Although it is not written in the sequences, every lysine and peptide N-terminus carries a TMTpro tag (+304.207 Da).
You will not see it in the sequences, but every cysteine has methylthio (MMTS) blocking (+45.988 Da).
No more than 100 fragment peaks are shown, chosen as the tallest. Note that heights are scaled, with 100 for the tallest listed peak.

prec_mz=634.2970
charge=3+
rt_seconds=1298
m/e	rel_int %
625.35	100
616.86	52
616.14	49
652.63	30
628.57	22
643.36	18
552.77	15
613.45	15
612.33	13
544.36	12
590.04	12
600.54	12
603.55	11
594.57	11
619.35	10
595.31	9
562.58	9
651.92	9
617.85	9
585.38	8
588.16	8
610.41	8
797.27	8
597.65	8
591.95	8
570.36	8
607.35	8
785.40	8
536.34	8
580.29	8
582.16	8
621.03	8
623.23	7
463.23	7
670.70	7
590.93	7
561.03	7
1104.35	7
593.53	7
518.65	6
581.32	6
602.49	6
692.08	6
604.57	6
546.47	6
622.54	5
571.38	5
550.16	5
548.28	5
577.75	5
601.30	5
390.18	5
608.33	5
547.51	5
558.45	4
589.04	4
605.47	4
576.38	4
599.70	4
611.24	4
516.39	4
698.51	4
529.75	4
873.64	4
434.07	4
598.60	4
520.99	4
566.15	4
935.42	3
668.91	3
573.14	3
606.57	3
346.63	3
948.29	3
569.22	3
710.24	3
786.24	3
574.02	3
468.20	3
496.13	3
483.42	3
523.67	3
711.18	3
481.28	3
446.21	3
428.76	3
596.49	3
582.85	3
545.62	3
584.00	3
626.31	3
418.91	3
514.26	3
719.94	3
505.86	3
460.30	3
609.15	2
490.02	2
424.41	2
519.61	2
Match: SSSGSSS(-18.01)SYGQHGSGSR (55%) / SSSGSSSS(-18.01)YGQHGSGSR (25%)
Localization is not certain.
Measured neutral mass: 1899.869 Da
Ions assigned (top candidate): 463.23 = y5, 785.40 = y8, 552.77 = y11^2+, 797.27 = b6, 595.31 = a4, 628.57 = p-H2O^3+, 786.24 = y8 isotope

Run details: Origin (species): Homo sapiens. The sample: strain: neuroblastoma cell line expressing inducible ALK-BirA*; material: cells; extract: streptavidin pull-down of biotinylated proteins. Protease used: trypsin. The peptide ions were fragmented by CID; the mass spectrometer was Orbitrap Fusion Lumos. Expect fragment mass errors of up to 0.5 m/z.